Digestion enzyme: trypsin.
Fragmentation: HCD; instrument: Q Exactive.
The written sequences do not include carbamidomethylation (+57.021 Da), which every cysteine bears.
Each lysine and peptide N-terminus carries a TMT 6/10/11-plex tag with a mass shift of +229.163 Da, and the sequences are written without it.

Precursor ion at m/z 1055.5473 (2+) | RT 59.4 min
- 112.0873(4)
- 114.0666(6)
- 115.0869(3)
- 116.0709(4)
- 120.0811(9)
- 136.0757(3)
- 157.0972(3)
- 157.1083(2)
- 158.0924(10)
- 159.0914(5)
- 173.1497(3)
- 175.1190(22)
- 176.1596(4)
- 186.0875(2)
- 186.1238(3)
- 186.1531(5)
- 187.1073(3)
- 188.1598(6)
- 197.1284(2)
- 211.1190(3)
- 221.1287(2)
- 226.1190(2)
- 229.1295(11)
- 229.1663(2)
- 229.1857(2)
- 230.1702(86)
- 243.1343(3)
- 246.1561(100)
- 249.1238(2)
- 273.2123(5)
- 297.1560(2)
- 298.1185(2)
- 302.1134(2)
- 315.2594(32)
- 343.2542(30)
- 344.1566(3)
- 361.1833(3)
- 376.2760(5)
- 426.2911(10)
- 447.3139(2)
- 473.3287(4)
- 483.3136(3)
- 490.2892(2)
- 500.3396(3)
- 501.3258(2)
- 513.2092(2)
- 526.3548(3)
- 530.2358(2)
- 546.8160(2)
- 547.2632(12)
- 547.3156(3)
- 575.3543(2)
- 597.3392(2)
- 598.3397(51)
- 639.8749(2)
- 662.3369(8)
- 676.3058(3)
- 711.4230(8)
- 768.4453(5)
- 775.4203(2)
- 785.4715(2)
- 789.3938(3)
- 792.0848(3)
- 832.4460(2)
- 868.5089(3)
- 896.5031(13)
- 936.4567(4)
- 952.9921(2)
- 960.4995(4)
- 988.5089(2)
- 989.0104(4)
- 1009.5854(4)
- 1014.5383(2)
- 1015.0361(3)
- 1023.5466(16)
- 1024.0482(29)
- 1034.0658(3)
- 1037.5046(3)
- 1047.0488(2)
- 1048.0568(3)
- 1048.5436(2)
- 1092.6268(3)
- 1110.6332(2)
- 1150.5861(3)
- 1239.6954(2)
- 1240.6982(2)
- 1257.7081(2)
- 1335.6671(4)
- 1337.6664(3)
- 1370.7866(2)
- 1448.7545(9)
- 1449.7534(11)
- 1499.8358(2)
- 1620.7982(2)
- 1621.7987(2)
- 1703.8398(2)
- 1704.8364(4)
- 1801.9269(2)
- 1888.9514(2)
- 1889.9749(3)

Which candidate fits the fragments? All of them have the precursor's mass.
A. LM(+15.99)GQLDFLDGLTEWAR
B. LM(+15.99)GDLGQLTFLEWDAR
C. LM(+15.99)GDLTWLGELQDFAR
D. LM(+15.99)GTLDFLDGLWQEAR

Choice B (LM(+15.99)GDLGQLTFLEWDAR).

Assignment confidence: 99%
Fragment assignments:
y2	246.1561
intact tag	230.1702
b4-CH4SO	598.3397
a1	315.2594
b1	343.2542
prec-CH4SO^2+ isotope	1024.0482
y1	175.1190
prec-CH4SO^2+	1023.5466
b7-CH4SO	896.5031
y4	547.2632
y2-NH3	229.1295
y12 isotope	1449.7534
b2-CH4SO	426.2911
y1-NH3	158.0924
immonium F	120.0811
y12	1448.7545
b4	662.3369
b5-CH4SO	711.4230
immonium W	159.0914
b6-CH4SO	768.4453
immonium R-NH3	112.0873
y11	1335.6671
b8-CH4SO	1009.5854
b7	960.4995
y15-CH4SO isotope	1704.8364
y7	936.4567
y5	676.3058
y8	1037.5046
y3-NH3	344.1566
b3-CH4SO	483.3136
y9	1150.5861
y3	361.1833
internal LE	243.1343
y6	789.3938
b3	547.3156
internal GQ	186.0875
b5	775.4203
b9-CH4SO	1110.6332
y4-NH3	530.2358
b2	490.2892
y1-H2O	157.1083
y15-CH4SO	1703.8398
internal TF	249.1238
b12-CH4SO	1499.8358
internal WD	302.1134
y14 isotope	1621.7987
b10-CH4SO	1257.7081
b6	832.4460
b11-CH4SO	1370.7866
internal TF-CO	221.1287
y14	1620.7982